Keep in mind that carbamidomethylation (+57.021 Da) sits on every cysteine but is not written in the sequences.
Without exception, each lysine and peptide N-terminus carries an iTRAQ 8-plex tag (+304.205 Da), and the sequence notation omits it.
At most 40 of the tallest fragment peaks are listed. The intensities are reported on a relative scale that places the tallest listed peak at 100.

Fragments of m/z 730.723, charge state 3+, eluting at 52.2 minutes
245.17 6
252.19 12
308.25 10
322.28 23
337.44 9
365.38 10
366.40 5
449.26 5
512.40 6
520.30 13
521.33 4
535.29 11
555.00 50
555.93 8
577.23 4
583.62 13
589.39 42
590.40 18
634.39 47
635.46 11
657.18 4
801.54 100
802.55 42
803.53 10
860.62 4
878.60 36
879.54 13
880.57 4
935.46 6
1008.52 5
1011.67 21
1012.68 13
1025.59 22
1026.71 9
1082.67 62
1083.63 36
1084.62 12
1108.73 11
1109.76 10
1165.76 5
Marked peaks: 322.28 = y2 +FR; 589.39 = y5 +PAV; 801.54 = y7 +PD; 1011.67 = y9 +PL; 1108.73 = y10 +P; 555.00 = y10^2; 1165.76 = y11 +G; 583.62 = y11^2; 657.18 = y12^2 +F; 535.29 = b2 +DD; 634.39 = b3 +V; 878.60 = b5 +PF; 1025.59 = b6 +F; 1082.67 = b7 +G; 860.62 = b5-H2O; 635.46 = b3 M+1; 802.55 = y7 M+1; 879.54 = b5 M+1; 1012.68 = y9 M+1; 1026.71 = b6 M+1; 1083.63 = b7 M+1
Assignment: DDVPFFGPPLPDPAVFR
Certainty: secure
Mods: only the fixed ones; Elemental formula: C98[13C]7H152N23[15N]O27; Theoretical neutral mass: 2189.1464 Da; Matched intensity: 78%; Order not shown by the fragments: D1-D2, P4-F5, P9-L10, P11-D12, P13-V15, F16-R17

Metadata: Species: Rattus rattus. Protease for the digest: trypsin. Note that the data were acquired on LTQ Orbitrap Velos with CID fragmentation. Fragment masses are of low resolution, good to about 0.5 m/z.